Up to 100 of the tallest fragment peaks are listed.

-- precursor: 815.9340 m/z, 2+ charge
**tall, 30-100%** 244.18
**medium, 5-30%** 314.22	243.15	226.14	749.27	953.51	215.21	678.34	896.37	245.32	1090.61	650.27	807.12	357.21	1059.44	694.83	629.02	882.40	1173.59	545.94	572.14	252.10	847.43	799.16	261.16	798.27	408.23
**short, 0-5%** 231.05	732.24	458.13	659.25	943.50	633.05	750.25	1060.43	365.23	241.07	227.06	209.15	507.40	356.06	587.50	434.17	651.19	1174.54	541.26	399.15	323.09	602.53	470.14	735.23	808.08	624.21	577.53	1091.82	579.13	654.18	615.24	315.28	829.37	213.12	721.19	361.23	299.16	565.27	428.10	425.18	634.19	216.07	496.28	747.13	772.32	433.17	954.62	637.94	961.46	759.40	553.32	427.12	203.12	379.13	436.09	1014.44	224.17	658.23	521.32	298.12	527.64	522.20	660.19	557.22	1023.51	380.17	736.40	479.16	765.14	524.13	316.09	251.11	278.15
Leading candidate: IEALNHAFYNTLPK - 99%
Mods: none
Chemical formula: C76H115N19O21
Monoisotopic mass: 1629.8515 Da
Precursor mass error: +1.2 ppm
Bond coverage: 11 of 13
Source protein: Glucose-6-phosphate isomerase (pgi, P80860)
Protein positions: 92-105
Taxon: Bacillus subtilis
Order taken from the database: I1-E2, P13-K14
Fragment assignments: 215.21 = a2; 226.14 = y2-H2O; 243.15 = b2; 244.18 = y2; 314.22 = b3; 357.21 = y3; 427.12 = b4; 541.26 = b5; 650.27 = a6; 678.34 = b6; 749.27 = b7; 750.25 = b7 iso1; 807.12 = precursor-H2O²⁺; 882.40 = y7; 896.37 = b8; 953.51 = y8; 954.62 = y8 iso1; 1059.44 = b9; 1060.43 = b9 iso1; 1090.61 = y9; 1173.59 = b10; 1174.54 = b10 iso1

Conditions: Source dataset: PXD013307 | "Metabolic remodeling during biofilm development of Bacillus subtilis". Sample source (organism): Bacillus subtilis subsp. subtilis NCIB 3610 = ATCC 6051 = DSM 10. The sample: strain: NCIB 3610; material: pellicle biofilm cells; time: 32 h. Digestion protease: trypsin. Fragmented by HCD. Fragment tolerance: 0.5 m/z.